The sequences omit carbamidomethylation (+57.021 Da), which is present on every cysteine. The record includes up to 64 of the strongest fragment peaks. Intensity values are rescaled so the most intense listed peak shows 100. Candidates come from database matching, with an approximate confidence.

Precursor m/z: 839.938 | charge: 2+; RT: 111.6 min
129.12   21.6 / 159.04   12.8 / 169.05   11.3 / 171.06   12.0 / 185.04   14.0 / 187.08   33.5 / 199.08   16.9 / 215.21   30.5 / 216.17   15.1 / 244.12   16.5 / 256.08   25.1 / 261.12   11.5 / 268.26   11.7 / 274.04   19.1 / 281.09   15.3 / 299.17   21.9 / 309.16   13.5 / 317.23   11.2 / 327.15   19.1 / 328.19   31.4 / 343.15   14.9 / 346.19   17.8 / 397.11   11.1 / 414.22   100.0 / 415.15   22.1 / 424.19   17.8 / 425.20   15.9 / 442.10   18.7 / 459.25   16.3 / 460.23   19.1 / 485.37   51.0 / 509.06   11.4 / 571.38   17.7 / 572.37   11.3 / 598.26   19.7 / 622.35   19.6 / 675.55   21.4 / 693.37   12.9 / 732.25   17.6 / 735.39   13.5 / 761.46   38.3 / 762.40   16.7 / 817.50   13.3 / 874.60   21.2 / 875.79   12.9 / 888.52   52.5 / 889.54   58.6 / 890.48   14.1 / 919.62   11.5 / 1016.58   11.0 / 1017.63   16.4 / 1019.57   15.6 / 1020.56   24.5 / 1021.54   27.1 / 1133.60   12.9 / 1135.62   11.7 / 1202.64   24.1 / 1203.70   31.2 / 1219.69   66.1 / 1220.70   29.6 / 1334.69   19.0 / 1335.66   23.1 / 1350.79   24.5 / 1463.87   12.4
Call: EGSADPTFLYIAPGLK (99%)
PTMs: none
Chemical formula: C78H119N17O24
Explained intensity: 47%
Bond coverage: 11 of 15
Species: Solanum lycopersicum
Peak annotations:
y1-H2O 129.12
a2 159.04
b2-H2O 169.05
b2 187.08
b3-H2O 256.08
b3 274.04
y3-H2O 299.17
y3 317.23
b4-H2O 327.15
y4 414.22
y4 isotope 415.15
b5-H2O 442.10
b5 460.23
y5 485.37
y6 598.26
y7 761.46
y7 isotope 762.40
y8 874.60
y8 isotope 875.79
y9 1021.54
y11-NH3 1202.64
y11 1219.69
y11 isotope 1220.70
y12 1334.69

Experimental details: The sample originates from Solanum lycopersicum. Recorded for this sample: strain: Micro-Tom; material: fruit plastoglobules. Enzymatic digestion was performed using trypsin. Acquisition instrument: Orbitrap Exploris 480. Low-resolution MS/MS; allow 0.5 m/z on fragment masses.